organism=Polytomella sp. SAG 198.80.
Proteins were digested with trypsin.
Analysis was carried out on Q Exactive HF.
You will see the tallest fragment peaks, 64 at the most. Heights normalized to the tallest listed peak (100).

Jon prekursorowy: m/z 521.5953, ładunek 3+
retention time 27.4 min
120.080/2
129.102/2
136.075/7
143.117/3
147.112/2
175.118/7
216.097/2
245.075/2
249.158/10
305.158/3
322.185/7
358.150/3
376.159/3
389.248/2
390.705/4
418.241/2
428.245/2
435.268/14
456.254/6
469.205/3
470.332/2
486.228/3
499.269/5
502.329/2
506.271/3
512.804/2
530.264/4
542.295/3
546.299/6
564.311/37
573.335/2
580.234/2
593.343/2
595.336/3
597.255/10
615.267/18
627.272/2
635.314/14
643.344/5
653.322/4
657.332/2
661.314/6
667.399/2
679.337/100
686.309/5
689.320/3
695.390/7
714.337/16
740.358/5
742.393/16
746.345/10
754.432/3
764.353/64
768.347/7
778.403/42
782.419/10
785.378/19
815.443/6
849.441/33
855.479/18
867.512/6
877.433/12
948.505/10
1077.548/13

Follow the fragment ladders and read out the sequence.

Given a precursor m/z of 521.5953 and a charge of 3+, the neutral mass equals 1561.764 Da.

Reading the y ions from the C-terminus, with water plus a proton (19.018) as the start:
y1 175.118: +156.100 = R
y2 322.185: +147.067 = F
y3 435.268: +113.083 = L/I
y4 564.311: +129.043 = E
y5 679.337: +115.026 = D
y6 778.403: +99.066 = V
y7 849.441: +71.038 = A
y8 948.505: +99.064 = V
y9 1077.548: +129.043 = E
Between the last y ion and the whole peptide (MH+): 485.22 = a gap that this step does not resolve

The b series goes from the N-terminus, and its starting value is a proton (1.007):
b ion 486.228: +485.221 = a gap that this step does not resolve
b ion 615.267: +129.039 = E
b ion 714.337: +99.070 = V
b ion 785.378: +71.041 = A

From these steps alone: [485.221]EVAVDELFR. Each L may be isoleucine.

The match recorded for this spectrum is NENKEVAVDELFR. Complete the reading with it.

485.221: NENK, 485.223 by calculation
Its calculated mass is 1561.774 Da, and the precursor gives 1561.764.

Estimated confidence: confident
Fragment ions:
mz,ion
175.12,y1
322.19,y2
435.27,y3
564.31,y4
679.34,y5
778.40,y6
849.44,y7
948.51,y8
1077.55,y9
486.23,b4
615.27,b5
714.34,b6
785.38,b7
305.16,y2-NH3
418.24,y3-NH3
546.30,y4-H2O
469.21,b4-NH3
597.26,b5-H2O
768.35,b7-NH3
216.10,a2
245.08,int DE
428.25,int KEVA
120.08,immonium F